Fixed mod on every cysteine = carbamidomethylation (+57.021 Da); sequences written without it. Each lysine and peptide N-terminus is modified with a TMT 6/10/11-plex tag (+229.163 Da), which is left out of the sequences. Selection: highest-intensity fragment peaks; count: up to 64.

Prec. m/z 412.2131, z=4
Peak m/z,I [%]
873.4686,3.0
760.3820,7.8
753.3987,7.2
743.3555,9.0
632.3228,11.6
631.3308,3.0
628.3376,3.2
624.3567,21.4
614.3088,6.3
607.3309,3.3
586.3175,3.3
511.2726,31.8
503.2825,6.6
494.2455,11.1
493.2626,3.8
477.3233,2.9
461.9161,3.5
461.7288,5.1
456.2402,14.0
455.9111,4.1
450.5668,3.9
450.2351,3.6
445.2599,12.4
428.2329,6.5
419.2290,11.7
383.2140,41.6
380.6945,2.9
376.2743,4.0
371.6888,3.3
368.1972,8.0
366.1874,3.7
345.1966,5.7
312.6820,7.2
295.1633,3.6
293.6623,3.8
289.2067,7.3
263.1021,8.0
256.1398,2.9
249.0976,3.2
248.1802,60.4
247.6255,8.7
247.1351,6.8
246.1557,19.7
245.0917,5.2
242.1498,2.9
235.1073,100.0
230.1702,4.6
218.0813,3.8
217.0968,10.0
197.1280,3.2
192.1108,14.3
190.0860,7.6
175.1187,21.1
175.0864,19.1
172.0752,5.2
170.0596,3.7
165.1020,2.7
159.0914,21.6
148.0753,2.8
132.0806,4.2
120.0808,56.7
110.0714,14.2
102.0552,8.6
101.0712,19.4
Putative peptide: DFQSWELQHAR
Confidence in the match: 0.99
Modifications: only the fixed ones; Monoisotopic mass: 1644.8211 Da; Intensity explained: 47%; Bond coverage: 7 of 10; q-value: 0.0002; Protein: Universal stress protein (DQK91_15740, A0A6P1ZDY6); Residues: 61-71
Ion assignments: imm F 120.0808, y3 383.2140, y4 511.2726, imm W 159.0914, y5 624.3567, y1 175.1187, y2 246.1557, imm Q 101.0712, y3^2 192.1108, imm H 110.0714, y4-NH3 494.2455, y4-NH3^2 247.6255, imm E 102.0552, y6-H2O^2 368.1972, y5^2 312.6820, y6 753.3987, b1 345.1966, y7-NH3^2 461.7288, tag ion 230.1702, y4-H2O 493.2626, y3-NH3 366.1874, y5-NH3 607.3309, LQ internal 242.1498, y4^2 256.1398

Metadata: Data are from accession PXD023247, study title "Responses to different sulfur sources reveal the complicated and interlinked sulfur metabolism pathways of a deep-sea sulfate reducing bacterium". The specimen is from Oceanidesulfovibrio marinus. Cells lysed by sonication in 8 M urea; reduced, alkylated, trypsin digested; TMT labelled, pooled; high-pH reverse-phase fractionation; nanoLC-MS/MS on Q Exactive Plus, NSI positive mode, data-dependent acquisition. Experimental condition: run type: fraction series; strain: CS1; material: cells. Digestion: trypsin. Fragmentation: HCD; instrument: Q Exactive Plus.